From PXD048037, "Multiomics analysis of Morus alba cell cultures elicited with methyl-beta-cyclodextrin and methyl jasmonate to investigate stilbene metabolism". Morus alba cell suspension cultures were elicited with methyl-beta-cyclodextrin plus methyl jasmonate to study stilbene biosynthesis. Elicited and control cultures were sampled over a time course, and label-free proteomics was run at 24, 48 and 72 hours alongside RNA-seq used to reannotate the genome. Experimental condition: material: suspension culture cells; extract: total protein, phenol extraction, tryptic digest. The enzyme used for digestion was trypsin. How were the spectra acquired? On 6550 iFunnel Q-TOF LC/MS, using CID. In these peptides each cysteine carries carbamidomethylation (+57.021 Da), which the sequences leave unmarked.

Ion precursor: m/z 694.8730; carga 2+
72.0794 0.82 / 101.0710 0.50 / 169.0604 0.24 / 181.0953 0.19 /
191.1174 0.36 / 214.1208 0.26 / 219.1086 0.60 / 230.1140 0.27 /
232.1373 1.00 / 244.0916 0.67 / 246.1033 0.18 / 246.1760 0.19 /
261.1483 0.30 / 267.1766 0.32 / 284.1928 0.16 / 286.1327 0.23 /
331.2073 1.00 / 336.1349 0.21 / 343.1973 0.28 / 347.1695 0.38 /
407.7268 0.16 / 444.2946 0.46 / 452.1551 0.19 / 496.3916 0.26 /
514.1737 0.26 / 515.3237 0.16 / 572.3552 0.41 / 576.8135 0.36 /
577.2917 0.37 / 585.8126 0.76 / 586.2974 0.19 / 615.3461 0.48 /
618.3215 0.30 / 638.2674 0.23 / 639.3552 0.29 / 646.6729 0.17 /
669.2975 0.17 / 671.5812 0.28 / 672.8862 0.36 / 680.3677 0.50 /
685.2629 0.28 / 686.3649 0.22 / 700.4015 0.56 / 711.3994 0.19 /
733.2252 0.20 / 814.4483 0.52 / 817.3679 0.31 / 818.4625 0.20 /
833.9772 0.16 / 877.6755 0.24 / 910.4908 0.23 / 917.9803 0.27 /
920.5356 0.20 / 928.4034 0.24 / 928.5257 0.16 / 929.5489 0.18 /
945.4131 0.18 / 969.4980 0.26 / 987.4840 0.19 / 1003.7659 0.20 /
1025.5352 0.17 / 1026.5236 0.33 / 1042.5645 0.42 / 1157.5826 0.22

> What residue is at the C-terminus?
Arginine (R)

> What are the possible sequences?
AFQDLNQGAIVGR
Confidence in the match: 0.99

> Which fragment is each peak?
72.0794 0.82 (immonium V) / 101.0710 0.50 (immonium Q) / 169.0604 0.24 (unassigned) / 181.0953 0.19 (unassigned) /
191.1174 0.36 (a2) / 214.1208 0.26 (unassigned) / 219.1086 0.60 (b2) / 230.1140 0.27 (unassigned) /
232.1373 1.00 (y2) / 244.0916 0.67 (QD internal) / 246.1033 0.18 (unassigned) / 246.1760 0.19 (unassigned) /
261.1483 0.30 (unassigned) / 267.1766 0.32 (unassigned) / 284.1928 0.16 (AIV internal) / 286.1327 0.23 (unassigned) /
331.2073 1.00 (y3) / 336.1349 0.21 (unassigned) / 343.1973 0.28 (unassigned) / 347.1695 0.38 (b3) /
407.7268 0.16 (y8^2) / 444.2946 0.46 (y4) / 452.1551 0.19 (unassigned) / 496.3916 0.26 (unassigned) /
514.1737 0.26 (unassigned) / 515.3237 0.16 (y5) / 572.3552 0.41 (y6) / 576.8135 0.36 (y11-H2O^2) /
577.2917 0.37 (y11-NH3^2) / 585.8126 0.76 (y11^2) / 586.2974 0.19 (unassigned) / 615.3461 0.48 (unassigned) /
618.3215 0.30 (unassigned) / 638.2674 0.23 (unassigned) / 639.3552 0.29 (unassigned) / 646.6729 0.17 (unassigned) /
669.2975 0.17 (unassigned) / 671.5812 0.28 (unassigned) / 672.8862 0.36 (unassigned) / 680.3677 0.50 (unassigned) /
685.2629 0.28 (unassigned) / 686.3649 0.22 (precursor-NH3^2) / 700.4015 0.56 (y7) / 711.3994 0.19 (unassigned) /
733.2252 0.20 (unassigned) / 814.4483 0.52 (y8) / 817.3679 0.31 (b7) / 818.4625 0.20 (unassigned) /
833.9772 0.16 (unassigned) / 877.6755 0.24 (unassigned) / 910.4908 0.23 (y9-NH3) / 917.9803 0.27 (unassigned) /
920.5356 0.20 (unassigned) / 928.4034 0.24 (b9-NH3) / 928.5257 0.16 (unassigned) / 929.5489 0.18 (unassigned) /
945.4131 0.18 (unassigned) / 969.4980 0.26 (unassigned) / 987.4840 0.19 (unassigned) / 1003.7659 0.20 (unassigned) /
1025.5352 0.17 (y10-NH3) / 1026.5236 0.33 (unassigned) / 1042.5645 0.42 (y10) / 1157.5826 0.22 (b11)

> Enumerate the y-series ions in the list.
y2, y3, y4, y5, y6, y7, y8, y10 and y11.

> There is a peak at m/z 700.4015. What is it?
The m/z 700.4015 peak is y7, meaning the last 7 residues (QGAIVGR), charge 1+.

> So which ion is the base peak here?
The ion observed at m/z 331.2073 is y3. It represents the last 3 residues (VGR), charge 1+.